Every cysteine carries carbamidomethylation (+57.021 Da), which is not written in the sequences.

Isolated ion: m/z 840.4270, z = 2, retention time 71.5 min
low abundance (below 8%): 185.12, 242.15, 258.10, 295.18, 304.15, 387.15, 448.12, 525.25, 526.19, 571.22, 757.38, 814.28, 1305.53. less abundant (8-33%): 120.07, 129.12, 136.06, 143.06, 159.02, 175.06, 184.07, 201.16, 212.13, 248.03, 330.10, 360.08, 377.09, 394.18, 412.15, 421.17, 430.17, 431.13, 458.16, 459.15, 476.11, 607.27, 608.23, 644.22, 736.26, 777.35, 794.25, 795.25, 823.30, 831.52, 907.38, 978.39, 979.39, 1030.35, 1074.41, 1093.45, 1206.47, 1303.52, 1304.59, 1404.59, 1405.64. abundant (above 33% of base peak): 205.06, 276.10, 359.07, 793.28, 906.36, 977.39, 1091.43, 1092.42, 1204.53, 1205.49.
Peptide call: M[Oxidation]GATVLNALGEGEFVR
P(correct): 0.99
Close rivals: -
Modifications: oxidation on M1
Molecular formula: C72H118N20O24S
Precursor error: +2.7 ppm
Explained intensity: 76%
Bonds covered: 12 of 15
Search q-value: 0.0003
Measured neutral mass: 1678.839 Da
Residues the ladder does not order: M1-G2, G12-E13, F14-V15
Interpreted peaks: Imm-F (120.07); y1 (175.06); b2 (205.06); a3 (248.03); b3-18 (258.10); b3 (276.10); b4-18 (359.07); b4-18 13C (360.08); b4 (377.09); y3 (421.17); a5 (448.12); b5-18 (458.16); b5-18 13C (459.15); b5 (476.11); b6-18 (571.22); y5 (607.27); y5 13C (608.23); y6 (736.26); b8-17 (757.38); y7 (793.28); y7 13C (794.25); precursor-18(2+) (831.52); y8 (906.36); y8 13C (907.38); y9 (977.39); y9 13C (978.39); y10-17 (1074.41); y10 (1091.43); y10 13C (1092.42); y11 (1204.53); y11 13C (1205.49); y12 (1303.52); y12 13C (1304.59); y13 (1404.59); y13 13C (1405.64)

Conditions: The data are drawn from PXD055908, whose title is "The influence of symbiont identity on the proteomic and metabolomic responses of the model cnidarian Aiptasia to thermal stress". Biological source: Exaiptasia diaphana. Sample details: material: host tissue fraction (symbionts removed). Digestion: trypsin. Recorded with HCD fragmentation (instrument: Orbitrap Fusion Lumos). Fragment m/z values are accurate only to about 0.5.